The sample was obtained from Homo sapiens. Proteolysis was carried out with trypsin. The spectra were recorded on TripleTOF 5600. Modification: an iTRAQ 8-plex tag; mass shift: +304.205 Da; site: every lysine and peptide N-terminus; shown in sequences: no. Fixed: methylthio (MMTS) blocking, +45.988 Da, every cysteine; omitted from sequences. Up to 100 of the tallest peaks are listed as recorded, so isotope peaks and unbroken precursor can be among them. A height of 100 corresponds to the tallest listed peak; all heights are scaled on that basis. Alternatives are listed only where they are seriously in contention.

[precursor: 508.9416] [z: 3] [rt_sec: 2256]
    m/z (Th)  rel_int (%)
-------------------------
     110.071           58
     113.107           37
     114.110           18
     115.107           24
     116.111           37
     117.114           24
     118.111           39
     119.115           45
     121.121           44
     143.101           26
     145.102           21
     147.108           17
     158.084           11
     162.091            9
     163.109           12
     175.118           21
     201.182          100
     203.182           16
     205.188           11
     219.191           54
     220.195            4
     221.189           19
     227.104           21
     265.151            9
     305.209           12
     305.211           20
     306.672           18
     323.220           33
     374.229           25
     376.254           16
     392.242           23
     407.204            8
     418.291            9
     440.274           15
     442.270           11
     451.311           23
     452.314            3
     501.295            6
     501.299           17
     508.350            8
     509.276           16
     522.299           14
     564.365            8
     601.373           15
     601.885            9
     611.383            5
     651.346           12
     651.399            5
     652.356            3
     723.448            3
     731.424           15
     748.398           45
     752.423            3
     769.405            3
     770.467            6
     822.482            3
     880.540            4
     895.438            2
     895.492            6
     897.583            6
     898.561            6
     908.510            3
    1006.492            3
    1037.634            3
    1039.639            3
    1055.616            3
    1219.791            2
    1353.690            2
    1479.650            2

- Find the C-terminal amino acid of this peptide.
  Arginine (R)

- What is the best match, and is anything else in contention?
  SHTFPELAYR
ID confidence: almost certain, 99%
Close rivals: -

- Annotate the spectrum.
  110.07 → H immonium
119.12 → reporter
748.40 → y_6
121.12 → reporter
118.11 → reporter
113.11 → reporter
116.11 → reporter
117.11 → reporter
115.11 → reporter
392.24 → b_1
175.12 → y_1
305.21 → tag ion
306.67 → b_3-H2O^2
114.11 → reporter
501.30 → a_2
522.30 → y_4
651.35 → y_5
265.15 → b_2^2